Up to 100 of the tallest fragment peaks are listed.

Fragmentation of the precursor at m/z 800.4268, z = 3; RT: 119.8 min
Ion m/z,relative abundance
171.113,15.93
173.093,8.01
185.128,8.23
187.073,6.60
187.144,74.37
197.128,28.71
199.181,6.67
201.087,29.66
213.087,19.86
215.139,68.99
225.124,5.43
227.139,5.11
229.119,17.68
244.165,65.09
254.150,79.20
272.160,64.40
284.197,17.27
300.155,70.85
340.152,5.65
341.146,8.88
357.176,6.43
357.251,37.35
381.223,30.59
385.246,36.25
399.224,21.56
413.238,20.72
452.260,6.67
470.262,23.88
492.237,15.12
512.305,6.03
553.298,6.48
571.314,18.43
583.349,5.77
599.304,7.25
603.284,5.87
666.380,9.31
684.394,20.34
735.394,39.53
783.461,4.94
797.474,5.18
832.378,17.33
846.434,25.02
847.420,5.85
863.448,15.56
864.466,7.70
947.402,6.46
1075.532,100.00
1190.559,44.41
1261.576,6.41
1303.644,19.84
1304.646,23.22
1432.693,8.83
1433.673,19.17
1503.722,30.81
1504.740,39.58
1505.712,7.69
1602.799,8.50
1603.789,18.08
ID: ITGILDALVAEIDPDQPWAHPK
Probability: 0.99
PTMs: none | Chemical formula: C110H171N27O33 | Calculated monoisotopic mass: 2398.2533 Da | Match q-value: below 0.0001 | Neutral mass: 2398.259 Da
Peak identities:
171.113  internal-GI
173.093  internal-AE-28
185.128  internal-AL
187.073  internal-DA
187.144  a2
197.128  b2-18
201.087  internal-AE
213.087  internal-DP
215.139  b2
227.139  y2-17
229.119  internal-LD
244.165  y2
254.150  b3-18
272.160  b3
284.197  internal-GIL
300.155  internal-LDA
341.146  internal-PDQ
357.251  a4
381.223  y3
385.246  b4
399.224  internal-GILD
413.238  internal-ILDA
452.260  y4
492.237  internal-PWAH
666.380  b7-18
684.394  b7
735.394  y6
797.474  b8
846.434  y7-17
863.448  y7
1075.532  y9
1190.559  y10
1303.644  y11
1304.646  y11 M+1
1432.693  y12
1503.722  y13
1602.799  y14

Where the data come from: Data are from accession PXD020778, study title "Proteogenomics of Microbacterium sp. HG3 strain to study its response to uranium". Organism(s): Microbacterium sp. Recorded for this sample: strain: HG3. Cleaved with trypsin. These spectra were measured on Q Exactive HF.